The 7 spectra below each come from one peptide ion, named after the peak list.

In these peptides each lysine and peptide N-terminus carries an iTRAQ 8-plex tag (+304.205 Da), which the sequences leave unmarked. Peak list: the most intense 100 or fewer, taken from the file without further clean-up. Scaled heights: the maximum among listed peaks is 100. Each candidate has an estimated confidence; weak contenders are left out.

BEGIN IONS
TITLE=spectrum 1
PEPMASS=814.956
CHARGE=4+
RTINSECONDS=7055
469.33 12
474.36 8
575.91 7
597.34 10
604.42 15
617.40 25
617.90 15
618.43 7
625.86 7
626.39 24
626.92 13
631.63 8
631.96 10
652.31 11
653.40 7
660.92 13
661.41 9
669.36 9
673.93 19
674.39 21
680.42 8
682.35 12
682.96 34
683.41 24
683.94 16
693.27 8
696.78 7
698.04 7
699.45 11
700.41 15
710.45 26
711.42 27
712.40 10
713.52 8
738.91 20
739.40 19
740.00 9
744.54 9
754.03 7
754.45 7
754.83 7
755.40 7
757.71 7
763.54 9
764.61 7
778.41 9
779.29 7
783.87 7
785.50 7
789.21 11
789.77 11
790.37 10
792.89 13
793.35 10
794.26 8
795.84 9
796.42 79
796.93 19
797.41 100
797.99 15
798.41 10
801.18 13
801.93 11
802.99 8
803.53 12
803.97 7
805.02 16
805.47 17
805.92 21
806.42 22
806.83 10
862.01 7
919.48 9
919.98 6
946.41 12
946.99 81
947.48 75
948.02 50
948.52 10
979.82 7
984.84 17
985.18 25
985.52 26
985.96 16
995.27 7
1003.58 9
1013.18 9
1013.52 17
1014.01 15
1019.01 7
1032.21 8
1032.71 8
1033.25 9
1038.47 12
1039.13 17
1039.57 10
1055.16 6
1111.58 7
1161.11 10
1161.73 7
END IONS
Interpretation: KAEVNTIPGFDGVVKDAEEAVR
Certainty: confident, 99%
Ions assigned: y4+ at 474.36, b5++ at 575.91, y6+ at 674.39, b7++ at 682.96, y11++ at 738.91, y7+ at 789.21, y12++ at 796.42, b12++ or b3-H2O+ at 919.48, y15++ at 946.99, y16++ at 1003.58

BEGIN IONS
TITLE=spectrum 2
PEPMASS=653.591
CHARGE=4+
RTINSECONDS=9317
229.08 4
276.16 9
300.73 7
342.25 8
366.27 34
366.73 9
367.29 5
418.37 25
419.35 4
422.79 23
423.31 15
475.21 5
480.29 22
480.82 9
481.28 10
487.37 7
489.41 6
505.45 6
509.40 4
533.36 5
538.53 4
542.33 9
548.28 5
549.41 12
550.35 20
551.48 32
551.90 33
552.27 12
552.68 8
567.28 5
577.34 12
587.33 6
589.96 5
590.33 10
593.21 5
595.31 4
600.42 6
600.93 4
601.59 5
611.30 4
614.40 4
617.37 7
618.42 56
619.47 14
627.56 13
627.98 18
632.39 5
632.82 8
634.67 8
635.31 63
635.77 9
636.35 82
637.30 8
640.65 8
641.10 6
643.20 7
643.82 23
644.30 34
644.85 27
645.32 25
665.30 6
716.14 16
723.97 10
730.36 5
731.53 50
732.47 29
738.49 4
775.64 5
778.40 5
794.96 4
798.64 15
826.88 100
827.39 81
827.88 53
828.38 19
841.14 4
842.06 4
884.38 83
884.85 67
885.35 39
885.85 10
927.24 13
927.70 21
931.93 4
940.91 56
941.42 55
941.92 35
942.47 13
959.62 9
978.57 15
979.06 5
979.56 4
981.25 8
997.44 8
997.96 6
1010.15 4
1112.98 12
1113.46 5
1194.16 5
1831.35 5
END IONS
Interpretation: ISLLLDPGSFVESDM[Oxidation]FVEHR
Certainty: confident, 99%
Ions assigned: b4++ at 366.27, b1+ at 418.37, b1+ isotope at 419.35, y7++ at 475.21, b6++ at 480.29, b2-H2O+ at 487.37, b2+ at 505.45, y14+++ at 551.90, a3+ or y15+++ at 590.33, b3-H2O+ at 600.42, b3+ at 618.42, b3+ isotope at 619.47, y16+++ at 627.98, y10++ at 632.82, b11++ at 723.97, b4+ at 731.53, b4+ isotope at 732.47, y13++ at 778.40, y14++ at 826.88, y15++ at 884.38, y16++ at 940.91, b6+ at 959.62, y17++ at 997.44

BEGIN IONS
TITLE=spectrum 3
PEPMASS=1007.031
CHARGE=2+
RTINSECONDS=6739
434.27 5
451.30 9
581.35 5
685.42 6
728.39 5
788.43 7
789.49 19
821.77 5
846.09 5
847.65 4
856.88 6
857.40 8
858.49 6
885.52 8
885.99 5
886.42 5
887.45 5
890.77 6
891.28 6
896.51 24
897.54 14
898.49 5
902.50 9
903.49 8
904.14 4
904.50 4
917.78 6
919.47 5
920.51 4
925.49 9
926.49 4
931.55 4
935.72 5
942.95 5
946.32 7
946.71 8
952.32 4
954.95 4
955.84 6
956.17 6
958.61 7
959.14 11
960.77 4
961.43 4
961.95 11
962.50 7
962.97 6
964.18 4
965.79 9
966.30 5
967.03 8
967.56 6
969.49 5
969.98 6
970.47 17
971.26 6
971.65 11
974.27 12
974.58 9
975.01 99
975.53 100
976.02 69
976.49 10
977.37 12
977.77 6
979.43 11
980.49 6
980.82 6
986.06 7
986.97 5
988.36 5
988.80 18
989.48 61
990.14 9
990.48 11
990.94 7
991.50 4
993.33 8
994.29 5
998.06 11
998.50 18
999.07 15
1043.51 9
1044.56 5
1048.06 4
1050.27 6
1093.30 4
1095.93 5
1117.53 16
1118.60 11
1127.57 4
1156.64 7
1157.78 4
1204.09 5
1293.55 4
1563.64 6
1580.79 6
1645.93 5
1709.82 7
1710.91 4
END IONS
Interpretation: EFFEIM[Oxidation]PNYAK
Certainty: fairly confident, 90%
Ions assigned: y1+ at 451.30, b2+ at 581.35, y3+ at 685.42, b3+ at 728.39, b4+ at 857.40, y5+ at 896.51, y5+ isotope at 897.54, b5+ at 970.47, parent-H2O++ at 998.06, y6+ at 1043.51, y6+ isotope at 1044.56, b6+ at 1117.53, b6+ isotope at 1118.60, y7+ at 1156.64, y7+ isotope at 1157.78

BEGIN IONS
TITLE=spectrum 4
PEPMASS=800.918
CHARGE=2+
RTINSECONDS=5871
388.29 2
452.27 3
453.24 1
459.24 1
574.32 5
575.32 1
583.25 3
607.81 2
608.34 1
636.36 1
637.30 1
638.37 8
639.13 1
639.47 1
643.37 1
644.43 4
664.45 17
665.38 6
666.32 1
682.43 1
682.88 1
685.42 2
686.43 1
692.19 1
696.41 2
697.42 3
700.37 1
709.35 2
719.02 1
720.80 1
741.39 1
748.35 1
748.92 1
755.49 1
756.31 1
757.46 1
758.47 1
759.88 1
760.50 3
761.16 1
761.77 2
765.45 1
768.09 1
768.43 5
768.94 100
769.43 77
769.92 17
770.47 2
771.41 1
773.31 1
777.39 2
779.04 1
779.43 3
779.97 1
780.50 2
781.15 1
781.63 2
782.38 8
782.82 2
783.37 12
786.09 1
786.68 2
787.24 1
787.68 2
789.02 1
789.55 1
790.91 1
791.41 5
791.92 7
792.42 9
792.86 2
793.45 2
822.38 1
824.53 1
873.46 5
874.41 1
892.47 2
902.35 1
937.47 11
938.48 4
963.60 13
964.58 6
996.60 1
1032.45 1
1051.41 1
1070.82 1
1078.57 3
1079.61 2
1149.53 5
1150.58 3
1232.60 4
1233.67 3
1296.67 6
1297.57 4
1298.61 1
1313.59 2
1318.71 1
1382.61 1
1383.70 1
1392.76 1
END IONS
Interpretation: M[Oxidation]ADALDNYVIR
Certainty: confident, 99%
Ions assigned: b1+ at 452.27, b1+ isotope at 453.24, b3+ at 638.37, y5+ at 664.45, y5+ isotope at 665.38, y6+ at 779.43, parent-H2O++ at 791.92, b6+ at 937.47, b6+ isotope at 938.48, y8+ at 963.60, y8+ isotope at 964.58, y9+ at 1078.57, y9+ isotope at 1079.61, y10+ at 1149.53, y10+ isotope at 1150.58, b9-NH3+ at 1296.67, b9-NH3+ isotope at 1297.57

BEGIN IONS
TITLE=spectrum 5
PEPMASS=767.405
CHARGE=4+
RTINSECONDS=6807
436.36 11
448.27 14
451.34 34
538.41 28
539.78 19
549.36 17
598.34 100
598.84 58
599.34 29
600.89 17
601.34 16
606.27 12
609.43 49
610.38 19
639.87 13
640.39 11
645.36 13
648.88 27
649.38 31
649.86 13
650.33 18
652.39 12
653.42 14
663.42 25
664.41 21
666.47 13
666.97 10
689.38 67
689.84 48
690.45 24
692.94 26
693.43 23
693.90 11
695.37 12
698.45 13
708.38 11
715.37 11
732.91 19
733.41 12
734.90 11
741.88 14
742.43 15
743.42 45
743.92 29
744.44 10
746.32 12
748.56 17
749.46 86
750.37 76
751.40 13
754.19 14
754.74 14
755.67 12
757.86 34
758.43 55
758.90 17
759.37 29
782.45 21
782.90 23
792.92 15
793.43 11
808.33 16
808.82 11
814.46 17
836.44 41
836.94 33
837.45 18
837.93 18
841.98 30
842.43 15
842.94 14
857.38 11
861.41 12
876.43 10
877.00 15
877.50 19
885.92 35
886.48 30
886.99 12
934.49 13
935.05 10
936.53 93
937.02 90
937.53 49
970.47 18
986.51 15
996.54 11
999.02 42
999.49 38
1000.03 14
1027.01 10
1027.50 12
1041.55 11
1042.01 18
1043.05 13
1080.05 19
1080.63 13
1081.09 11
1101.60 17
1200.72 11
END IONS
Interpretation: MSGDLSSNVTVSVTSSTISSNVASK
Certainty: confident, 99%
Ions assigned: b1+ at 436.36, y1+ at 451.34, y2+ at 538.41, y3+ at 609.43, y3+ isotope at 610.38, b4+ at 695.37, y4+ at 708.38, b12++ at 741.88, y12++ at 743.42, y13++ at 792.92, b5+ at 808.33, y14++ at 836.44, b14++ at 841.98, y15++ or b15++ at 885.92, y16++ at 936.53, y7+ at 996.54

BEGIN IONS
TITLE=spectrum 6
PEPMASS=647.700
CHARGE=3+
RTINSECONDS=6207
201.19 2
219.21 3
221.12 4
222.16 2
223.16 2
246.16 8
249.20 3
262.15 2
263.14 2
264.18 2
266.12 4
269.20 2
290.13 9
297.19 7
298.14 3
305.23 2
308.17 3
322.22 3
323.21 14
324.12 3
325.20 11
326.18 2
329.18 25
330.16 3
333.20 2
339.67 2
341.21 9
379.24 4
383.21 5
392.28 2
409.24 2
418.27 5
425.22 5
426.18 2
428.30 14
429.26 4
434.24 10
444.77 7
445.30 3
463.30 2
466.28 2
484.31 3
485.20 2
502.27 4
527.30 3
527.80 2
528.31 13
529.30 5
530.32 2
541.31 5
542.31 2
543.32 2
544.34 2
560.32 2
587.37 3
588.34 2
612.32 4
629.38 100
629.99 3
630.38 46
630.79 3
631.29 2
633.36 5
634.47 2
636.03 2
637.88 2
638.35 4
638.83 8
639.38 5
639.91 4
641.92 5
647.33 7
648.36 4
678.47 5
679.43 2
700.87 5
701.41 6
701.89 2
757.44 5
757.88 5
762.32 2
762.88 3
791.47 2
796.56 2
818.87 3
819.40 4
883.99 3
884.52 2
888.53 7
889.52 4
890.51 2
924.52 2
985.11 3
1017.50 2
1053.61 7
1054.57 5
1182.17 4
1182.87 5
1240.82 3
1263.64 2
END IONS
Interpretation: LSQYQEPLHLPGVR
Certainty: fairly confident, 90%
Ions assigned: b1+ at 418.27, y4+ at 428.30, y4+ isotope at 429.26, y8++ at 444.77, y5+ at 541.31, y5+ isotope at 542.31, b3+ at 633.36, b3+ isotope at 634.47, y6+ at 678.47, y6+ isotope at 679.43, b9++ at 700.87, b10++ at 757.44, y7+ at 791.47, b4+ at 796.56, b13++ at 883.99, y8+ at 888.53, y8+ isotope at 889.52, b6+ at 1053.61, b6+ isotope at 1054.57, b8+ at 1263.64

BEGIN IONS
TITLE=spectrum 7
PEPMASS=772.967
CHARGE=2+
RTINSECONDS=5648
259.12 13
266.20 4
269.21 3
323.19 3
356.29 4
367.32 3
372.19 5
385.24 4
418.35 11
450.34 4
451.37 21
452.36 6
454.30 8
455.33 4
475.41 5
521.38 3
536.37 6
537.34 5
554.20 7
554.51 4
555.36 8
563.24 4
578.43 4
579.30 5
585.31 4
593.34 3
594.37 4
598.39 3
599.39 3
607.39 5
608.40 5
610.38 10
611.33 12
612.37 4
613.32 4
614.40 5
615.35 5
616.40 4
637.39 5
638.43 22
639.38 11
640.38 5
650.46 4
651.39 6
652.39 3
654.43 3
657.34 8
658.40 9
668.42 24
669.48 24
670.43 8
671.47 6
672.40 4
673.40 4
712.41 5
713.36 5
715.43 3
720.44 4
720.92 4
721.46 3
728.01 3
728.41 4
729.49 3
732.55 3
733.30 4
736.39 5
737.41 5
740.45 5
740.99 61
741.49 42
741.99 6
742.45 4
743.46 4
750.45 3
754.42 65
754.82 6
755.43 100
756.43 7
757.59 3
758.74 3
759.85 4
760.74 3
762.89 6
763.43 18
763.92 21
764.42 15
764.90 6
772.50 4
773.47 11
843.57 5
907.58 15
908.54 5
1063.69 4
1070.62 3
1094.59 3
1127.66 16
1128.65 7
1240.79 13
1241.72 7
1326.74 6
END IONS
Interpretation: IGYPVM[Oxidation]IK
Certainty: fairly confident, 90%
Ions assigned: b1+ at 418.35, y1+ at 451.37, y1+ isotope at 452.36, y5++ at 454.30, b2+ at 475.41, a3+ at 610.38, b3+ at 638.43, b3+ isotope at 639.38, parent-H2O++ at 763.92, y5+ at 907.58, y5+ isotope at 908.54, y6+ at 1070.62, b7+ at 1094.59, y7+ at 1127.66, y7+ isotope at 1128.65

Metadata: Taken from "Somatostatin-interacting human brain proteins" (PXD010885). Sampled organism(s): Homo sapiens. Streptavidin bead capture with biotinylated SST baits, acidic elution, TCEP reduction, 4-vinylpyridine alkylation, trypsin digestion, iTRAQ 8-plex labelling, pooled; C18 or high pH fractionation; nanoLC C18 on Orbitrap Fusion, SPS-MS3 (CID MS2, HCD MS3). Conditions of this sample: material: brain frontal lobe extract; clinical group: non-dementia postmortem; extract: streptavidin affinity capture eluate with biotinylated somatostatin peptide baits; mixed baits: SST28, SST14, SST14Δ7–10 control. Peptides were generated by digestion with trypsin. Setup: Orbitrap Fusion ETD, CID. Fragment masses are of low resolution, good to about 0.5 m/z.